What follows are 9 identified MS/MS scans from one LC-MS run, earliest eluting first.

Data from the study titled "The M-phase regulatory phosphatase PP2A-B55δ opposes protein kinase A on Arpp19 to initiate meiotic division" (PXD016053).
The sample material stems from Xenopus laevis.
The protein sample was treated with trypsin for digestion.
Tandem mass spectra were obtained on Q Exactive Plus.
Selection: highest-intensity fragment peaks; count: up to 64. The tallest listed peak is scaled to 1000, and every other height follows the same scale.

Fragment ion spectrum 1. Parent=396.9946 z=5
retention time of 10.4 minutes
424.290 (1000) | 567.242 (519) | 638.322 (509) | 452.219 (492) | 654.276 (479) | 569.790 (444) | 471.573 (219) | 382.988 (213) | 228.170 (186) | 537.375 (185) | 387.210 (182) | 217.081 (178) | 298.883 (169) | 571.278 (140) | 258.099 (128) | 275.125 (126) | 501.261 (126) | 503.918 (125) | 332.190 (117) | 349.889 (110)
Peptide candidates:
#1 APTDSPHHHVELCERPR (very likely)
PTMs: none; Monoisotopic mass: 1979.9384 Da; Error: -0.9 ppm; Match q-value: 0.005
Fragment matches: 387.210 y6++, 471.573 y11+++, 501.261 y8++, 503.918 y12+++, 569.790 y9++, 571.278 y14+++, 638.322 y10++

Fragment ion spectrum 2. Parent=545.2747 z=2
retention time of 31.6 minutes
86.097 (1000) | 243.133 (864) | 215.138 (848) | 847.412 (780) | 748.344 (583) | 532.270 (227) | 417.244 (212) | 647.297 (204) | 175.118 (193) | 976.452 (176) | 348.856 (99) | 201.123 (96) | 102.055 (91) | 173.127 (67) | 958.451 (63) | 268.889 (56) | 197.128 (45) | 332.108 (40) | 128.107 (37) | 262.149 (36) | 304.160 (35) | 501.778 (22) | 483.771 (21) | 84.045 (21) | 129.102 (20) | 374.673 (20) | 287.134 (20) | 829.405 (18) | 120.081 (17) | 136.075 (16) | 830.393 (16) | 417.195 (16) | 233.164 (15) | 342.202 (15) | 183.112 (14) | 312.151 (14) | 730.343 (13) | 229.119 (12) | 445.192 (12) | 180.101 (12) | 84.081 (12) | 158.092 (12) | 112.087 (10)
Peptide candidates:
#1 LEVTDDLER (near certain)
PTMs: none; Monoisotopic mass: 1088.5350 Da; Error: -0.1 ppm; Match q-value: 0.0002
Fragment matches: 84.045 Imm-E-H2O, 86.097 Imm-L/I, 102.055 Imm-E, 112.087 Imm-R-NH3, 158.092 y1-NH3, 173.127 internal VT-CO, 175.118 y1, 183.112 internal VT-H2O, 201.123 internal VT, 215.138 a2, 229.119 internal EV, 243.133 b2, 287.134 y2-NH3, 304.160 y2, 332.108 internal TDD, 342.202 b3, 374.673 y6++, 417.244 y3, 445.192 internal EVTD, 532.270 y4, 647.297 y5, 748.344 y6, 829.405 y7-H2O, 830.393 y7-NH3, 847.412 y7, 958.451 y8-H2O, 976.452 y8

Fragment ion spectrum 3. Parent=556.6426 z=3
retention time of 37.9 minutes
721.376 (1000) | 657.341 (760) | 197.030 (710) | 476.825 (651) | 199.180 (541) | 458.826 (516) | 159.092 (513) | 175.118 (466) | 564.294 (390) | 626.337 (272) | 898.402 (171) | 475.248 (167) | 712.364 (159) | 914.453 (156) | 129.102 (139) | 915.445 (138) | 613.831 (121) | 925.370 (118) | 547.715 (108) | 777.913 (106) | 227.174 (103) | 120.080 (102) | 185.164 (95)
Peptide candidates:
#1 LLQSVGRPPESISER (near certain)
PTMs: none; Monoisotopic mass: 1666.9002 Da; Error: +3.4 ppm; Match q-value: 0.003
Fragment matches: 175.118 y1, 199.180 a2, 227.174 b2, 564.294 y10++, 613.831 y11++, 657.341 y12++, 712.364 y13-H2O++, 721.376 y13++, 777.913 y14++, 914.453 y8

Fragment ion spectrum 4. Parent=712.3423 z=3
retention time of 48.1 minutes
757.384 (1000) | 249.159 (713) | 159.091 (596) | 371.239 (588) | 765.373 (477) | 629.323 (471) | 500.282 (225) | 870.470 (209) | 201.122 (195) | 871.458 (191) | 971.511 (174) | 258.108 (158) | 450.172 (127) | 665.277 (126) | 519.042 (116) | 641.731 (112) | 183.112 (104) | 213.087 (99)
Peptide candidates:
#1 YIDSADLEQETLQEEPVR (very likely)
PTMs: none; Monoisotopic mass: 2134.0066 Da; Error: -0.7 ppm; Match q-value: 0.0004
Fragment matches: 249.159 a2, 258.108 internal EQ, 371.239 y3, 500.282 y4, 629.323 y5, 665.277 b6, 757.384 y6, 870.470 y7, 971.511 y8

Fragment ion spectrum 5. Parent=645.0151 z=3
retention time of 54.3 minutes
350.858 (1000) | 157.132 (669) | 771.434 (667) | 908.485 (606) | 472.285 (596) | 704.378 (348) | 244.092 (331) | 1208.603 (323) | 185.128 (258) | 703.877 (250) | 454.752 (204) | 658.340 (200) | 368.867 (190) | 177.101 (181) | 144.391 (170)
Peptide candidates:
#1 LADQVVVNWHLADLSPR (very likely)
PTMs: none; Monoisotopic mass: 1932.0217 Da; Error: +0.9 ppm; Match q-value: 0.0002; From protein: Carboxymuconolactone decarboxylase-like domain-containing protein (XB22169562.L, A0A974I3V2); Protein's organism: Xenopus laevis
Fragment matches: 157.132 a2, 185.128 b2, 244.092 internal DQ, 454.752 y8++, 472.285 y4, 658.340 y6, 703.877 y12++, 704.378 y12++ isotope, 771.434 y7, 908.485 y8, 1208.603 y10

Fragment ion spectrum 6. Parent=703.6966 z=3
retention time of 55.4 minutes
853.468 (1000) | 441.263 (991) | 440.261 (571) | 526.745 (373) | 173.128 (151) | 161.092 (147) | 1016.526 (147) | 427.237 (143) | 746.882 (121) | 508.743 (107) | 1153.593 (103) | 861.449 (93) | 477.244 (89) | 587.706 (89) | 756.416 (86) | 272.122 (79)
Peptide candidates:
#1 TSTVDLPIEHYPPWQIGR (very likely)
PTMs: none; Monoisotopic mass: 2108.0691 Da; Error: -0.5 ppm; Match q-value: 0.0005; From protein: Heat shock 70 kDa protein 4 (hspa4.L, A0A1L8GXI4); Protein's organism: Xenopus laevis
Fragment matches: 161.092 a2, 272.122 b3-H2O, 427.237 y7++, 477.244 internal PIEH, 746.882 y12++, 756.416 y6, 853.468 y7, 1016.526 y8, 1153.593 y9

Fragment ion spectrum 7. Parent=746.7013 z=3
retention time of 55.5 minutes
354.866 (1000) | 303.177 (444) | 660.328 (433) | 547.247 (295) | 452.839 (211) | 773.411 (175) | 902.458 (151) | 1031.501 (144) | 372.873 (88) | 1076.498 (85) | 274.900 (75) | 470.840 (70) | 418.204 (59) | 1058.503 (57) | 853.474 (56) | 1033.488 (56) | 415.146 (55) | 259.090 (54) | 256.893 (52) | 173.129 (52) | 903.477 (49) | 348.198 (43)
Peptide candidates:
#1 ESDTPLHQVSIEEILEDQR (very likely)
PTMs: none; Monoisotopic mass: 2237.0812 Da; Error: +0.4 ppm; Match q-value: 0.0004; From protein: U6 snRNA-associated Sm-like protein LSm1 (lsm1.L, A5D8N1); Protein's organism: Xenopus laevis
Fragment matches: 259.090 internal EE, 303.177 y2, 415.146 b4-H2O, 418.204 y3, 547.247 y4, 660.328 y5, 773.411 y6, 902.458 y7, 903.477 y15++, 1031.501 y8, 1076.498 b10-H2O

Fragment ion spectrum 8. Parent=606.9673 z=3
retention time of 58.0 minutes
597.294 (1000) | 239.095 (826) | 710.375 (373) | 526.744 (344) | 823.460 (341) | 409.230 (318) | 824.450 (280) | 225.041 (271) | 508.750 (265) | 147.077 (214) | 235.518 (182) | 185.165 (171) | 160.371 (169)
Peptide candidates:
#1 SSEMGLEYVILGMPHR (very likely)
PTMs: none; Monoisotopic mass: 1817.8804 Da; Error: -0.2 ppm; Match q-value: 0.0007
Fragment matches: 147.077 a2, 409.230 y3, 597.294 y5, 710.375 y6, 823.460 y7

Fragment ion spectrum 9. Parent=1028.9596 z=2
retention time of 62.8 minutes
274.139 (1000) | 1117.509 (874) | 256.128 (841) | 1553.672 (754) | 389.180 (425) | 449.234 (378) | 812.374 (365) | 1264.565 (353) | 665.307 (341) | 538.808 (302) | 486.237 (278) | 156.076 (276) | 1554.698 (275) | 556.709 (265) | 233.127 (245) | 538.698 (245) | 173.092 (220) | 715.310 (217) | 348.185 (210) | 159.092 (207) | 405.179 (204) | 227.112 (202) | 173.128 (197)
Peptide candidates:
#1 TATMVDSSFGTFFSETGSGK (near certain)
PTMs: none; Monoisotopic mass: 2055.9095 Da; Error: -2.4 ppm; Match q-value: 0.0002; From protein: Tubulin alpha chain (tubal3.S, Q6NRV3); Protein's organism: Xenopus laevis
Fragment matches: 173.092 b2, 256.128 b3-H2O, 274.139 b3, 348.185 y4, 405.179 b4, 449.234 y5, 486.237 b5-H2O, 665.307 y7, 812.374 y8, 1117.509 y11, 1264.565 y12, 1553.672 y15